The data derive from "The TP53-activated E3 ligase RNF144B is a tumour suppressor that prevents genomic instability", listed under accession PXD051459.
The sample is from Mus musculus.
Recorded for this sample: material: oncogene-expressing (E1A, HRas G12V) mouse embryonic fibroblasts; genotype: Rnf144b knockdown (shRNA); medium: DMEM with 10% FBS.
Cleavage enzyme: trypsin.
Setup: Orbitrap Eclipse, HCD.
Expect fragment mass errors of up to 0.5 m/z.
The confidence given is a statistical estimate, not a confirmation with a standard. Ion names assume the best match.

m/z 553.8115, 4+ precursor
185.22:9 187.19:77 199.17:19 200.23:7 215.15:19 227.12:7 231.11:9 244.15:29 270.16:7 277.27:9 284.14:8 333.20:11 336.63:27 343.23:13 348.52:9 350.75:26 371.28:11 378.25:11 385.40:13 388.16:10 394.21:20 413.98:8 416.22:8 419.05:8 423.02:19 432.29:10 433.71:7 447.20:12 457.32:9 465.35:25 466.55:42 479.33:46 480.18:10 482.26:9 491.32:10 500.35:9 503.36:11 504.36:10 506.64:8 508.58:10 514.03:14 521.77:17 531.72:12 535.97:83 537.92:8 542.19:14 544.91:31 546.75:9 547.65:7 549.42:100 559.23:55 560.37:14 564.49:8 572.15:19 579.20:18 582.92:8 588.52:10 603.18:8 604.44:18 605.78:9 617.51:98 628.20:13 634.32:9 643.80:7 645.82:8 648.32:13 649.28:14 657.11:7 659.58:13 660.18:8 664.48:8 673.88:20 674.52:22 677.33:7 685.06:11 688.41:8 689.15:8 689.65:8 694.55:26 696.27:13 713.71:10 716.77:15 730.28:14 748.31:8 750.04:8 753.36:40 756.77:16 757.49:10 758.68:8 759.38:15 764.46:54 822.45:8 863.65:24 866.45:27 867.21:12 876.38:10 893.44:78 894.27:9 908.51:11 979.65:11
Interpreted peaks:
  333.20 y3
  559.23 y5
  696.27 y6
  753.36 y7
  866.45 y8
  433.71 y8++
  979.65 y9
  685.06 y12++
  713.71 y13++
  270.16 b2
  466.55 b4
  350.75 b6++
  479.33 b9++
  535.97 b10++
  617.51 b11++
  673.88 b12++
  750.04 b14-H2O++
  549.42 parent-H2O++++
  560.37 y5 13C
Possible identities: {"IRPVPHSGLIYIIGHPEGEK": "very high, 99%"}
PTMs: none
Molecular formula: C102H162N28O27
Theoretical neutral mass: 2211.2164 Da
Precursor error: +0.2 ppm
Share of listed intensity explained: 35%
Bond coverage: 13 of 19
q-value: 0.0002
Organism: Mus musculus
Neutral mass: 2211.217 Da
Residues the ladder does not order: I1-R2, P3-V4, P5-H6, P16-E17, G18-K20